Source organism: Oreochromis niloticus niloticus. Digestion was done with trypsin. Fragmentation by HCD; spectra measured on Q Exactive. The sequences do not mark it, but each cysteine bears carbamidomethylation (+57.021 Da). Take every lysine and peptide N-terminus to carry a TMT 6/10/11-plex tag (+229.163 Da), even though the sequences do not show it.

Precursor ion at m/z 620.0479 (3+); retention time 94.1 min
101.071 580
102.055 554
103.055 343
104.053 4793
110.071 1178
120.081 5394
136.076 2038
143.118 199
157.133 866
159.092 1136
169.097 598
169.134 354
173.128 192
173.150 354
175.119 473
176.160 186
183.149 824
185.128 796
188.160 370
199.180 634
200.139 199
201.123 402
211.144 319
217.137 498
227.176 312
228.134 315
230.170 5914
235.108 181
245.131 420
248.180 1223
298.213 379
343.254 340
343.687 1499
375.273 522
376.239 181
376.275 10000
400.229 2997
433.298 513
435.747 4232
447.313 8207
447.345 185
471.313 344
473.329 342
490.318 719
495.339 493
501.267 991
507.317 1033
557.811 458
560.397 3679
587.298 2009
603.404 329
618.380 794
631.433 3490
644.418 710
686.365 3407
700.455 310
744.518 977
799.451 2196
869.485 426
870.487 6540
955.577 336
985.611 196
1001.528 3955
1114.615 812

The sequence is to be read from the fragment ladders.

Neutral mass 1857.122 Da (precursor m/z 620.0479, 3+).

y ions in order from the C-terminus, measured from water plus a proton (19.018):
y1 376.275: +357.257 = K(+229.16)
y2 447.313: +71.038 = A
y3 560.397: +113.084 = L/I
y4 631.433: +71.036 = A
y5 744.518: +113.085 = L/I
The gap from the last y ion to the whole peptide (MH+) is 1113.61, which corresponds to a gap, not read here

Series: b; read from: N-terminus; start: a proton (1.007):
b? 587.298: +586.291 = a gap, not read here
b? 686.365: +99.067 = V
b? 799.451: +113.086 = L/I
b? 870.487: +71.036 = A
b? 1001.528: +131.041 = M
b? 1114.615: +113.087 = L/I

Partial sequence: [586.291]VLAMLLALAK. Read L as L or I.

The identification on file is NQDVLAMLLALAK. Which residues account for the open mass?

(+229.16)-NQD accounts for the 586.291 gap (calc. 586.291).
Peptide mass: 1857.116 Da (calculated).

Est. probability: 0.99
Peak annotations: 101.071 [imm. Q], 104.053 [imm. M], 157.133 [internal-LA-CO], 185.128 [internal-LA], 199.180 [internal-LL-CO], 217.137 [internal-ML-CO], 227.176 [internal-LL], 230.170 [tag ion], 245.131 [internal-ML], 298.213 [internal-LLA], 376.275 [y1], 447.313 [y2], 560.397 [y3], 587.298 [b3], 631.433 [y4], 686.365 [b4], 744.518 [y5], 799.451 [b5], 870.487 [b6], 1001.528 [b7], 1114.615 [b8]